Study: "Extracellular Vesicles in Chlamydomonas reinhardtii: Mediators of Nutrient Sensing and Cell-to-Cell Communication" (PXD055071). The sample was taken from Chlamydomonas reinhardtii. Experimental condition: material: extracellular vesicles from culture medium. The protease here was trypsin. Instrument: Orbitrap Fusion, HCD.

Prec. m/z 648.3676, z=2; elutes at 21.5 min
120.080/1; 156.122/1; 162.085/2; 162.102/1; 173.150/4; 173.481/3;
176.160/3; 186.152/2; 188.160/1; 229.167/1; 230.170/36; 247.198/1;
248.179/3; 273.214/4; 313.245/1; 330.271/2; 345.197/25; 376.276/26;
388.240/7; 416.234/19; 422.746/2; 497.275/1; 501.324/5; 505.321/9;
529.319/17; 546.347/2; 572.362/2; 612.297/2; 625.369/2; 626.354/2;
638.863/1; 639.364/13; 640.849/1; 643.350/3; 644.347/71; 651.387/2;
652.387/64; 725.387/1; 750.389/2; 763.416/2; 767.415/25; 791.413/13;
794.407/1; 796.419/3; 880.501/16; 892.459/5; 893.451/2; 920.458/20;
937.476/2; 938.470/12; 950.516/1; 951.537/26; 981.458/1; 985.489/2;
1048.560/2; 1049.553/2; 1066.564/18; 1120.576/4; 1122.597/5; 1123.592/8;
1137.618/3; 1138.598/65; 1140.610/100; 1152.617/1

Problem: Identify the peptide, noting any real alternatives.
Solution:
#1 (tmt)-DALDFEK(tmt), almost certain, 99%

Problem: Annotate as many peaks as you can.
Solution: 120.080: imm. F | 230.170: whole tag | 345.197: b1 | 376.276: y1 | 388.240: a2 | 416.234: b2 | 501.324: a3 | 505.321: y2 | 529.319: b3 | 639.364: precursor-H2O++ | 644.347: b4 | 652.387: y3 | 750.389: y4-NH3 | 763.416: a5 | 767.415: y4 | 791.413: b5 | 880.501: y5 | 892.459: a6 | 920.458: b6 | 951.537: y6

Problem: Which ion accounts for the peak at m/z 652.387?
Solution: For m/z 652.387, the assignment is y3: the last 3 residues (FEK), charge 1+.